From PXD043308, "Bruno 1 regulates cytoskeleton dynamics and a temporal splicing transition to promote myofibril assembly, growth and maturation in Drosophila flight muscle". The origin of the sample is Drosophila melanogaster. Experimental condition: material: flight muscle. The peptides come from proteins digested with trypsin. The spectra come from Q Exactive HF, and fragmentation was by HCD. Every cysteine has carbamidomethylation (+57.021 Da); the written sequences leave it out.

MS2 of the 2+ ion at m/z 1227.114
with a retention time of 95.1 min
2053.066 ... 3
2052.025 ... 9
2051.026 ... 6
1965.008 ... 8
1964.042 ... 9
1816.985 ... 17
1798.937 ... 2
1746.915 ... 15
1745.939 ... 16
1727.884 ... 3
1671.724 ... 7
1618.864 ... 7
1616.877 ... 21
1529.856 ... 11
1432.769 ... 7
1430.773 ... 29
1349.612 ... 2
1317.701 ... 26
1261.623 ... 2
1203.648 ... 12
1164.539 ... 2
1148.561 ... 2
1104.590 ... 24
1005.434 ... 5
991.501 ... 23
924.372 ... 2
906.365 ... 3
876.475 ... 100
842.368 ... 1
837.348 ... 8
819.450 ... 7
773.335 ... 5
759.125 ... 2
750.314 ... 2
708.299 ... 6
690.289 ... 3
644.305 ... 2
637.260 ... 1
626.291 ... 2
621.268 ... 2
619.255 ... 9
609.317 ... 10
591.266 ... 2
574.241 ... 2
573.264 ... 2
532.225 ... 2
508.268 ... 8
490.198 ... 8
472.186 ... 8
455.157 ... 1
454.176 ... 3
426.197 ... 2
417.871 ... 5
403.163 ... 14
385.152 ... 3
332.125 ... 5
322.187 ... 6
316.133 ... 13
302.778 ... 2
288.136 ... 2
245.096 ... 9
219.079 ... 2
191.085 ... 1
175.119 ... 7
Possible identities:
* SPM(+15.99)ASFAESVLNVIDGPITWFR | very strong
Chemical formula: C112H169N27O33S | Monoisotopic mass: 2452.2097 Da | Bond coverage: 18 of 21 | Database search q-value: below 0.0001
Peak identities:
m/z 175.119: y1
m/z 322.187: y2
m/z 508.268: y3
m/z 609.317: y4
m/z 819.450: y6
m/z 876.475: y7
m/z 991.501: y8
m/z 1104.590: y9
m/z 1203.648: y10
m/z 1317.701: y11
m/z 1430.773: y12
m/z 1529.856: y13
m/z 1616.877: y14
m/z 1745.939: y15
m/z 1816.985: y16
m/z 1964.042: y17
m/z 2051.026: y18
m/z 332.125: b3
m/z 403.163: b4
m/z 490.198: b5
m/z 637.260: b6
m/z 708.299: b7
m/z 837.348: b8
m/z 924.372: b9
m/z 1727.884: y15-H2O
m/z 1798.937: y16-H2O
m/z 385.152: b4-H2O
m/z 426.197: b5-CH4SO
m/z 472.186: b5-H2O
m/z 573.264: b6-CH4SO
m/z 619.255: b6-H2O
m/z 644.305: b7-CH4SO
m/z 690.289: b7-H2O
m/z 906.365: b9-H2O
m/z 1005.434: b10-H2O
m/z 191.085: M(+15.99)A-CO internal
m/z 219.079: M(+15.99)A internal
m/z 245.096: PM(+15.99) internal
m/z 288.136: TW internal
m/z 316.133: PM(+15.99)A internal
m/z 621.268: PM(+15.99)ASFA internal
m/z 2052.025: y18 13C